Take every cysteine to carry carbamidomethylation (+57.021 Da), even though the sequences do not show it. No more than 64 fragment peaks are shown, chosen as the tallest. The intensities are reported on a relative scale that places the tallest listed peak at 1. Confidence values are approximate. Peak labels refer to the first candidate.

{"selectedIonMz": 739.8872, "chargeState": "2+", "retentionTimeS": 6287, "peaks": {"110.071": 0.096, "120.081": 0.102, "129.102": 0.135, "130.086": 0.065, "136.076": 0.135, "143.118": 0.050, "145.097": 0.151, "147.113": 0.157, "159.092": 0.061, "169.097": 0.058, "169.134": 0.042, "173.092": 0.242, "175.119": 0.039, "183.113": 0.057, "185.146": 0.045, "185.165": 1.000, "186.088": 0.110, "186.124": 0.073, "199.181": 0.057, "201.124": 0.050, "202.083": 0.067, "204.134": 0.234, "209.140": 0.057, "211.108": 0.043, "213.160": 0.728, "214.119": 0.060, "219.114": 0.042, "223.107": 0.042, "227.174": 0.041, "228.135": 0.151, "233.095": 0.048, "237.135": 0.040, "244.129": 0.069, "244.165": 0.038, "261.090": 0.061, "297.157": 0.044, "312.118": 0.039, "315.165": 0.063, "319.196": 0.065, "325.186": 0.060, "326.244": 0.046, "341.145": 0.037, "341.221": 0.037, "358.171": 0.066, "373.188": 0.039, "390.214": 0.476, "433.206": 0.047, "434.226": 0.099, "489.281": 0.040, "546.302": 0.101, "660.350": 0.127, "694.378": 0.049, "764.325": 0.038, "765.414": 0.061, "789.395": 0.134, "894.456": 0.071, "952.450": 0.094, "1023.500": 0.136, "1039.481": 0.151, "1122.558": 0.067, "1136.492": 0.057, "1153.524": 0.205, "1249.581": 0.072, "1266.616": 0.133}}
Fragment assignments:
- 129.10: y1-H2O
- 130.09: y1-NH3
- 136.08: immonium Y
- 147.11: y1
- 159.09: immonium W
- 185.17: a2
- 186.12: y2-H2O
- 199.18: int IL-CO
- 202.08: int NS
- 204.13: y2
- 213.16: b2
- 227.17: int IL
- 228.14: int LN
- 297.16: int LNS-H2O
- 315.17: int LNS
- 326.24: b3
- 373.19: y3-NH3
- 390.21: y3
- 489.28: y4
- 546.30: y5
- 660.35: y6
- 789.40: y7
- 952.45: y8
- 1039.48: y9
- 1136.49: y10-NH3
- 1153.52: y10
- 1249.58: y11-NH3
- 1266.62: y11
Putative IDs: {"VILNSYENGVWGK": 0.99}
Mods: none
Monoisotopic mass: 1477.7565 Da
Precursor error: +2.2 ppm
Matched intensity: 66%
Cleavages seen: 11 of 12
From protein: Galectin (lec-4, Q9GNP5)
Taxon: Caenorhabditis elegans
Stretches of unproven order: V1-I2
Probably co-isolated: TAANVEEAFIDTAK [z=2] - b2 173.09, b3 244.13, y3 319.20, b4 358.17, y4 434.23, y6 694.38, y7 765.41, y8 894.46, y9 1023.50

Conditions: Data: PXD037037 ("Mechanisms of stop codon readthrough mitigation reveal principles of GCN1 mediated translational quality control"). Species in the dataset: Caenorhabditis elegans and Homo sapiens. The peptides come from proteins digested with trypsin. Tandem mass spectra were obtained on Q Exactive HF by means of HCD fragmentation.